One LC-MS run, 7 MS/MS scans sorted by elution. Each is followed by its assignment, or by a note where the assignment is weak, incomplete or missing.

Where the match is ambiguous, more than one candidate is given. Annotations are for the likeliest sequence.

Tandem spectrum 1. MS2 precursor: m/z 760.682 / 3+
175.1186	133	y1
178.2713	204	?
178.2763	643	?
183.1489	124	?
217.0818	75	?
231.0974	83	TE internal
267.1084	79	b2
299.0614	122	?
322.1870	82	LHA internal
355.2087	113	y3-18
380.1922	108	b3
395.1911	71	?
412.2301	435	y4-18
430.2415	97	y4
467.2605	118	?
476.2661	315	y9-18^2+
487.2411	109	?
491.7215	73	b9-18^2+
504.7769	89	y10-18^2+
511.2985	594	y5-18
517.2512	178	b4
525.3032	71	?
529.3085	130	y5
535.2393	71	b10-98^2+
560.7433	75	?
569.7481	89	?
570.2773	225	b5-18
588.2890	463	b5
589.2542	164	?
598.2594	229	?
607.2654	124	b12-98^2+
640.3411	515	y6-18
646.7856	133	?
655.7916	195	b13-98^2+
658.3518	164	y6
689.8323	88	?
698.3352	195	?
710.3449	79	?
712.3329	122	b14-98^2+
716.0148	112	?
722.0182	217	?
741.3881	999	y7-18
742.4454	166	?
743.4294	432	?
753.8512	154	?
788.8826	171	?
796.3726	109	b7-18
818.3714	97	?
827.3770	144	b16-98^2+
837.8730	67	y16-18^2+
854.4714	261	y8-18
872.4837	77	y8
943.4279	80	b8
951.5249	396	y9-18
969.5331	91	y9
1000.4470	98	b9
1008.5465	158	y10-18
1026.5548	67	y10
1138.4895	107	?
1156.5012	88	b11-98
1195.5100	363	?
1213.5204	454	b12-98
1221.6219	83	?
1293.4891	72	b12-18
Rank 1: EHLHAPEEGS[Phospho]SGPLTEVGTPR (0.75); else EHLHAPEEGSS[Phospho]GPLTEVGTPR (0.10); else EHLHAPEEGSSGPLT[Phospho]EVGTPR (0.10)
Localization is not certain.
Neutral mass: 2279.024 Da

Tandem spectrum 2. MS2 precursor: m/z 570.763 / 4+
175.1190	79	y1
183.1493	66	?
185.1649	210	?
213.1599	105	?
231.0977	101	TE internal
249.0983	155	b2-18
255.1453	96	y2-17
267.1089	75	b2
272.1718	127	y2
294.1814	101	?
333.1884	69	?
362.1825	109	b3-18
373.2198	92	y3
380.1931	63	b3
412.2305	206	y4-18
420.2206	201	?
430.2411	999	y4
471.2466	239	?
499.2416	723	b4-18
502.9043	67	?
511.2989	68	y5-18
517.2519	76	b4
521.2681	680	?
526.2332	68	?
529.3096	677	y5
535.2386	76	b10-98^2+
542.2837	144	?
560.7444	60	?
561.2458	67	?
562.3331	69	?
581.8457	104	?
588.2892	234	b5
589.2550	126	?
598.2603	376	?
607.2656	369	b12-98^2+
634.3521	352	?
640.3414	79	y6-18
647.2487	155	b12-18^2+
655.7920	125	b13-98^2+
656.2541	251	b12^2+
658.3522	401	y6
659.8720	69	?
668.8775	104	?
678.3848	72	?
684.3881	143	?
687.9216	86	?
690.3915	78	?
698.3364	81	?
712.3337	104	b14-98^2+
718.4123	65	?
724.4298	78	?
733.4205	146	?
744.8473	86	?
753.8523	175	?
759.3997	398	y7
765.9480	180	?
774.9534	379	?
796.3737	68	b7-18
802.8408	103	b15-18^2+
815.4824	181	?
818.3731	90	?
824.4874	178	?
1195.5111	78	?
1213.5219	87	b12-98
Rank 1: EHLHAPEEGS[Phospho]SGPLTEVGTPR (0.85); else EHLHAPEEGSS[Phospho]GPLTEVGTPR (0.15)
Localization is not certain.
Mods: phosphorylation on S10; Calculated mass: 2279.0220 Da; Neutral mass: 2279.023 Da

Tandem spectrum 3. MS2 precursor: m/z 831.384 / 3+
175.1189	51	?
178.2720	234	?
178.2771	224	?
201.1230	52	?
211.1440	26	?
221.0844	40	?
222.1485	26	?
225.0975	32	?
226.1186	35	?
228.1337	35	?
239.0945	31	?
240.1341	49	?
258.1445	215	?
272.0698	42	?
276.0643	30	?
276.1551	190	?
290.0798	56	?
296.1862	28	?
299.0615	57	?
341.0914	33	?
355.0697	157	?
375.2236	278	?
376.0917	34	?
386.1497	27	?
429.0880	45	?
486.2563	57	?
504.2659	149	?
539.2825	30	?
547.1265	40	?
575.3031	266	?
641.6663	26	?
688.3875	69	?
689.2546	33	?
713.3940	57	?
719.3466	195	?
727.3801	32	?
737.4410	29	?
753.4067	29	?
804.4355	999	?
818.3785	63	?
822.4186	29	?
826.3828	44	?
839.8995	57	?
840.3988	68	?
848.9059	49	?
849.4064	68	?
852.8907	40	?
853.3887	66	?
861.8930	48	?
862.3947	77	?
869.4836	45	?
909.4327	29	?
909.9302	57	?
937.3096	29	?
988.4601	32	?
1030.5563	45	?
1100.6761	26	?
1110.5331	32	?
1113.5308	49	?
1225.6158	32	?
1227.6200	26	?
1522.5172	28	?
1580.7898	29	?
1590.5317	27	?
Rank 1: not identified
Neutral mass: 2491.130 Da

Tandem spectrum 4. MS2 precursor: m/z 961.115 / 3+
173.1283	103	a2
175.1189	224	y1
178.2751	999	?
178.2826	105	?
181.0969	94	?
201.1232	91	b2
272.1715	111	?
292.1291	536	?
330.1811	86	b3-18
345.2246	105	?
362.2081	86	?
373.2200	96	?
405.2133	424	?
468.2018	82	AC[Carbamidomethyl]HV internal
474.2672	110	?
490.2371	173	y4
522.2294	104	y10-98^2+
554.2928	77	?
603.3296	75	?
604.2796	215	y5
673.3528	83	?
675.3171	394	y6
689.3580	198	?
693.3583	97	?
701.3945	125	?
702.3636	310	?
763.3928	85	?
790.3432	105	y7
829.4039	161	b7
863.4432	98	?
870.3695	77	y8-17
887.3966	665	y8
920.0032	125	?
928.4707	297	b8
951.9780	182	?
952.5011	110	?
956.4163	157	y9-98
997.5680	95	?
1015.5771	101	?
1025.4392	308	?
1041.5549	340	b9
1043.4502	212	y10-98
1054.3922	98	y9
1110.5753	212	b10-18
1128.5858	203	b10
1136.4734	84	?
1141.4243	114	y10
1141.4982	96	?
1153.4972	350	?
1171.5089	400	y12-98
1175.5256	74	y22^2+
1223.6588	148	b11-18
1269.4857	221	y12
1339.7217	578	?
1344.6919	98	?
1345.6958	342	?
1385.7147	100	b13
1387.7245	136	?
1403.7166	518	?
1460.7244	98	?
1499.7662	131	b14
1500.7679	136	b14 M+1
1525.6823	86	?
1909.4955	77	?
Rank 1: ISFLAC[Carbamidomethyl]HVISIGSNIGASS[Phospho]PDANSNNR (0.99)
Mods: carbamidomethylation on C6 and phosphorylation on S19; Calculated mass: 2880.3226 Da; Neutral mass: 2880.323 Da

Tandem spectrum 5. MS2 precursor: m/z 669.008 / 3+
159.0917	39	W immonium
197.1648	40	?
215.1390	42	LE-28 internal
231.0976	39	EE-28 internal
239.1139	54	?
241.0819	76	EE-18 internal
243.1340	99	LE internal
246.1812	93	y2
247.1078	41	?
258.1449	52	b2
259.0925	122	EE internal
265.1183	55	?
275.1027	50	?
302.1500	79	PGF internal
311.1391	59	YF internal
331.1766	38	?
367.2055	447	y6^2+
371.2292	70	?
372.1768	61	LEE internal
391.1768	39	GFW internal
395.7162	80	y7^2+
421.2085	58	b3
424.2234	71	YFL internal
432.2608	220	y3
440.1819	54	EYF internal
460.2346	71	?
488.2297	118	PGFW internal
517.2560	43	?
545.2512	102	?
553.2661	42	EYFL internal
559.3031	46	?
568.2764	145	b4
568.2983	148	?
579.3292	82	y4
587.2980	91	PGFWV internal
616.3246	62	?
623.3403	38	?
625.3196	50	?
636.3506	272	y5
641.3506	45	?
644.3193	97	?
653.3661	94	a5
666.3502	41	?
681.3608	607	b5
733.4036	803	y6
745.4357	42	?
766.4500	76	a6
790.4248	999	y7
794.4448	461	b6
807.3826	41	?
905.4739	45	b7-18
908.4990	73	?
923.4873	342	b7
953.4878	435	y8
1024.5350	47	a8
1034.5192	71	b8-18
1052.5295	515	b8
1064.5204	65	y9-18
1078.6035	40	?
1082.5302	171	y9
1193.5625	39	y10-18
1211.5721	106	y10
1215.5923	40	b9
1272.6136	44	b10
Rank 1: KEYFLLEEYGPGFWVK (0.99)
Mods: none; Calculated mass: 2004.0033 Da; Neutral mass: 2004.002 Da

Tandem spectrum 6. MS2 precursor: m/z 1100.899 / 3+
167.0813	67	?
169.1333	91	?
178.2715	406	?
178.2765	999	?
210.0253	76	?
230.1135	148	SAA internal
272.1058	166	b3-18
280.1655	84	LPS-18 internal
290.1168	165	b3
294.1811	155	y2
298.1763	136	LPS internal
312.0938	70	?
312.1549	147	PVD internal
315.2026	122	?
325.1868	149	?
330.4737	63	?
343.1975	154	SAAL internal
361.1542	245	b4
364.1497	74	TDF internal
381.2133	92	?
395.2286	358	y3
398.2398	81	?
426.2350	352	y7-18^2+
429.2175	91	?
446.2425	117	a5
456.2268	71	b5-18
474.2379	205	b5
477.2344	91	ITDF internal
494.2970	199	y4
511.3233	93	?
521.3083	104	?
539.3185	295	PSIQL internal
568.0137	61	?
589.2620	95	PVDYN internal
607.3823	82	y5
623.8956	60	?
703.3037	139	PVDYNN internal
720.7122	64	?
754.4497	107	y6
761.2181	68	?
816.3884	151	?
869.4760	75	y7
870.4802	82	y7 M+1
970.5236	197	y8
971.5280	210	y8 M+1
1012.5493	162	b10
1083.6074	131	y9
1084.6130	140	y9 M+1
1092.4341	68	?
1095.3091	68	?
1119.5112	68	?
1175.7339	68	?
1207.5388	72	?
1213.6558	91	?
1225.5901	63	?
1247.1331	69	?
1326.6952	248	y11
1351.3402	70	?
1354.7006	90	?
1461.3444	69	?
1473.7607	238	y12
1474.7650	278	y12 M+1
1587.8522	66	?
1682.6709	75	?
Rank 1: MSAALPSIQLPVDYNNLFNEITDFLVTFK (0.99)
Mods: none; Calculated mass: 3299.6788 Da; Neutral mass: 3299.675 Da

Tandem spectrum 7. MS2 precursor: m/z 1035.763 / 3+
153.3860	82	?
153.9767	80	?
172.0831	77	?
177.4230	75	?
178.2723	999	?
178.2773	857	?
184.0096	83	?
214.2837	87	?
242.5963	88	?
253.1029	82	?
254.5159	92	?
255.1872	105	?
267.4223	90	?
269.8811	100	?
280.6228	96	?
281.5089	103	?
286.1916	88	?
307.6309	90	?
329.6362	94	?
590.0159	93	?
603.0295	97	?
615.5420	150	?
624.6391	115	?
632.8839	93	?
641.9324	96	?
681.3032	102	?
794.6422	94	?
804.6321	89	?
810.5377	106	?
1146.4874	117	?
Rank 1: none found
Neutral mass: 3104.267 Da

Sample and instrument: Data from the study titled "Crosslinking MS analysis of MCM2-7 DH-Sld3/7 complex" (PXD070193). Organism of origin: Saccharomyces cerevisiae. Sample details: run type: fraction series; material: purified MCM2-7 double hexamer-Sld3/Sld7 protein complex; treatment: BS3 crosslinking; dose: 5 mM BS3; extract: tryptic peptides, size exclusion enriched crosslinked peptides; fraction: SEC fraction 9. Protein digestion was performed with trypsin. Analysis was carried out on Orbitrap Fusion Lumos.